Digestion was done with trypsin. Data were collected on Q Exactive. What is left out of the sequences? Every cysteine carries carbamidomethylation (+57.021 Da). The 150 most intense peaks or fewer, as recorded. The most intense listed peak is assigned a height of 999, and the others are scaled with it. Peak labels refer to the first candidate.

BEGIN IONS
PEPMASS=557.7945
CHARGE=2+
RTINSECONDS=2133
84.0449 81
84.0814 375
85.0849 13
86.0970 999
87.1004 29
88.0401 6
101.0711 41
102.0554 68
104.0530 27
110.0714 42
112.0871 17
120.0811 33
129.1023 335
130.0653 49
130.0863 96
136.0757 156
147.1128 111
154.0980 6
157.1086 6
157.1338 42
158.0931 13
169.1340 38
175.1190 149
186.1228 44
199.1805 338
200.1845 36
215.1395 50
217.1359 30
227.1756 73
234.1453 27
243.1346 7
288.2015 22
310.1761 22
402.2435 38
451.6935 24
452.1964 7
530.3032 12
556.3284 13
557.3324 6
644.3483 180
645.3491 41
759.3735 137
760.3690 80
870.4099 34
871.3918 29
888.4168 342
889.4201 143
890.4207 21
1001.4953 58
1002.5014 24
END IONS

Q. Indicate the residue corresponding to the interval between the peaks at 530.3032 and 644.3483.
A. Gap of 114.0451 observed, consistent with residue mass 114.0429 for asparagine (N).

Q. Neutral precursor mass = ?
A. Mass (neutral) 1113.574 Da, computed as (m/z − 1.00728) × 2.

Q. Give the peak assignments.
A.
84.0449  imm(E-H2O)
86.0970  imm(L/I)
87.1004  imm(L/I) M+1
88.0401  imm(D)
101.0711  imm(Q)
102.0554  imm(E)
112.0871  imm(R-NH3)
157.1086  y1-H2O
158.0931  y1-NH3
175.1190  y1
199.1805  a2
200.1845  a2 M+1
215.1395  LE-CO internal
227.1756  b2
243.1346  LE internal
288.2015  y2
402.2435  y3
530.3032  y4
644.3483  y5
645.3491  y5 M+1
759.3735  y6
870.4099  y7-H2O
871.3918  y7-NH3
888.4168  y7
889.4201  y7 M+1
890.4207  y7 M+2
1001.4953  y8
1002.5014  y8 M+1

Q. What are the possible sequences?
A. LLEDNQNLR (99%)

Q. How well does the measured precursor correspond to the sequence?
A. Error in ppm: -3.0 (calculated m/z 557.7962).